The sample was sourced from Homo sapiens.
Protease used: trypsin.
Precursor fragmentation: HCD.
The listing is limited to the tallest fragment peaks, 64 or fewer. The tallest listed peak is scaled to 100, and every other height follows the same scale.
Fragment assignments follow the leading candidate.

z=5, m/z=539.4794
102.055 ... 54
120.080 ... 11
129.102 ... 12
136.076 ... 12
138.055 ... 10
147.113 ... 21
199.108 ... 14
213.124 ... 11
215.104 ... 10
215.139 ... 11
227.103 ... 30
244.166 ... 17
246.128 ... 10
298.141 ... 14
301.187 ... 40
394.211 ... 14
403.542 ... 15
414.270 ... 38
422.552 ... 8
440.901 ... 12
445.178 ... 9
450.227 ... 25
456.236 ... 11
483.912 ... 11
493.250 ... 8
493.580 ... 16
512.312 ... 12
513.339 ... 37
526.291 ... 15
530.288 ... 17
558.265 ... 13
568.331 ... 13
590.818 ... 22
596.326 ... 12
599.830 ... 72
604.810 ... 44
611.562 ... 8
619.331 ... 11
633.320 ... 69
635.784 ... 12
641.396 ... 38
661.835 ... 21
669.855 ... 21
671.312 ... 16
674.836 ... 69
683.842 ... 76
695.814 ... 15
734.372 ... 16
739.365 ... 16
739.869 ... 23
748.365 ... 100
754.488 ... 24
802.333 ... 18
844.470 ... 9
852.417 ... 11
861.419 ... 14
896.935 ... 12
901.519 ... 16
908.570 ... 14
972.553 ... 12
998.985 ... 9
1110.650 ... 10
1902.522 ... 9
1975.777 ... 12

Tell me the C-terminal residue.
Lysine, symbol K.

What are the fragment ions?
102.055 imm E, 129.102 y1-H2O, 147.113 y1, 199.108 int(EP-CO), 227.103 int(EP), 244.166 y2, 298.141 int(PEA), 301.187 y3, 403.542 b11^3, 414.270 y4, 422.552 b12^3, 445.178 int(PEAM[Oxidation]), 456.236 b13^3, 513.339 y5, 590.818 y11-H2O^2, 599.830 y11^2, 604.810 b11^2, 633.320 b12^2, 641.396 y6, 674.836 b13-H2O^2, 683.842 b13^2, 734.372 y14-H2O^2, 739.365 b14-H2O^2, 739.869 b14-H2O^2 M+1, 748.365 b14^2, 754.488 y7, 852.417 b16-H2O^2, 861.419 b16^2, 896.935 b17^2, 901.519 y8, 972.553 y9

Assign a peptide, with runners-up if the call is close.
  SGRARVHVSEEGTEPEAM[Oxidation]LQVLGPK (0.99)